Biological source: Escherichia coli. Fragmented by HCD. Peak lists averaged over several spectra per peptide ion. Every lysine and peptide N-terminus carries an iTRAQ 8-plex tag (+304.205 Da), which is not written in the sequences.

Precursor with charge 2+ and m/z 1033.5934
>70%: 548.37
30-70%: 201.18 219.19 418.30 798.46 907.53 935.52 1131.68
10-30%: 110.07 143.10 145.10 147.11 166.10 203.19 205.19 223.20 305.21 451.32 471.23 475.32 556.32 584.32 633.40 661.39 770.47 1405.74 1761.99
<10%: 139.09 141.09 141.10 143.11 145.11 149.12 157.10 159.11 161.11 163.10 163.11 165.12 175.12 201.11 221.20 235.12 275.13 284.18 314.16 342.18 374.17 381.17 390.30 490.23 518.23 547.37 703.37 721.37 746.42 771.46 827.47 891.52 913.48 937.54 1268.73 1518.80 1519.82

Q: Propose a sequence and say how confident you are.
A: LGWHHPPFEIPK, probability 0.99

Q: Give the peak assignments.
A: 110.07 imm(H), 235.12 int(HP), 275.13 int(HH), 305.21 whole tag, 342.18 int(PPF), 374.17 int(PFE), 381.17 int(GWH), 390.30 a1+, 418.30 b1+, 451.32 y1+, 471.23 int(PPFE), 475.32 b2+, 518.23 int(GWHH), 548.37 y2+, 584.32 int(PPFEI), 633.40 a3+, 661.39 b3+, 703.37 b9++, 770.47 a4+, 771.46 a4+ M+1, 798.46 b4+, 907.53 a5+, 935.52 b5+, 1131.68 y7+, 1268.73 y8+, 1405.74 b9+, 1518.80 b10+, 1519.82 b10+ M+1

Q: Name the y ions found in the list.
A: y1, y2, y7 and y8.